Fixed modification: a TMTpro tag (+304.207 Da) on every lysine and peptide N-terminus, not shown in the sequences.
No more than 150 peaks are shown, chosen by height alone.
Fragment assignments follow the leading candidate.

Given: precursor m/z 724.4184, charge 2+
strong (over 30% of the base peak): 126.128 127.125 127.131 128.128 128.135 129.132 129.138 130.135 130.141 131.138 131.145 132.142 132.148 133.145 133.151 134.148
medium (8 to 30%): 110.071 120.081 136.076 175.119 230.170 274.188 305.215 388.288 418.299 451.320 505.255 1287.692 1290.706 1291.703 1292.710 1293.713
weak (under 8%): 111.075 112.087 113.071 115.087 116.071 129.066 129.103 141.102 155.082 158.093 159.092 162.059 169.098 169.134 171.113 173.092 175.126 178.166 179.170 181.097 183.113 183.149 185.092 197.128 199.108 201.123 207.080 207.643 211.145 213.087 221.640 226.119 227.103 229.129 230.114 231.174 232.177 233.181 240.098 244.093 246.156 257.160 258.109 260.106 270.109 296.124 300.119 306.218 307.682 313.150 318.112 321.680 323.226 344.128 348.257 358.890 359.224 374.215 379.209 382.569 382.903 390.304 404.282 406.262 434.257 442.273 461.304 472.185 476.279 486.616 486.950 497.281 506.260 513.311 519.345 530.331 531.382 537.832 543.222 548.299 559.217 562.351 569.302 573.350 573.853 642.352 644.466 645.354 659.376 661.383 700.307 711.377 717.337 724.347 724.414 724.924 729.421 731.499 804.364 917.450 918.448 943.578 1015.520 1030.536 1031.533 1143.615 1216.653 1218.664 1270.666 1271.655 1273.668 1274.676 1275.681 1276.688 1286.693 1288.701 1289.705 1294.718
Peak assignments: y1 +R (175.119) | y2 +A (246.156) | y3 +Q (374.215) | y4 +M (505.255) | y6 +PD (717.337) | y7 +S (804.364) | y8 +L (917.450) | y9 +I (1030.536) | b1 +L (418.299) | b2 +I (531.382) | b3 +L (644.466) | b4 +S (731.499) | b6 +PD (943.578) | y1-NH3 (158.093) | y2-NH3 (229.129) | y6-NH3 (700.307) | a1 (390.304) | precursor++ (724.414) | internal-SPD (300.119) | internal-PDM (344.128) | internal-PDMQ (472.185) | internal-PDMQA (543.222) | R-NH3 immonium (112.087) | whole tag (305.215) | tag reporter (126.128) | tag reporter (127.125) | tag reporter (127.131) | tag reporter (128.128) | tag reporter (128.135) | tag reporter (129.132) | tag reporter (129.138) | tag reporter (130.135) | tag reporter (130.141) | tag reporter (131.138) | tag reporter (131.145) | tag reporter (132.142) | tag reporter (132.148) | tag reporter (133.145) | tag reporter (133.151) | tag reporter (134.148) | whole tag isotope (306.218) | y4 isotope (506.260) | y8 isotope (918.448) | y9 isotope (1031.533)
Proposed sequence: LILSPDMQAR
Assignment confidence: 0.99
Modifications: only the fixed ones
Molecular formula: C57[13C]7H111N15[15N]2O18S
Theoretical neutral mass: 1446.8189 Da
Share of listed intensity explained: 80%
Bond coverage: 8 of 9
Species: Homo sapiens
Precursor neutral mass: 1446.822 Da

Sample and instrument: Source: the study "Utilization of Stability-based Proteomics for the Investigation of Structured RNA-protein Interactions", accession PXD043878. The sample originates from Homo sapiens. Sample conditions: strain: LNCaP; material: nuclear lysate. enzyme=trypsin. Instrument and fragmentation method: Orbitrap Exploris 480, HCD.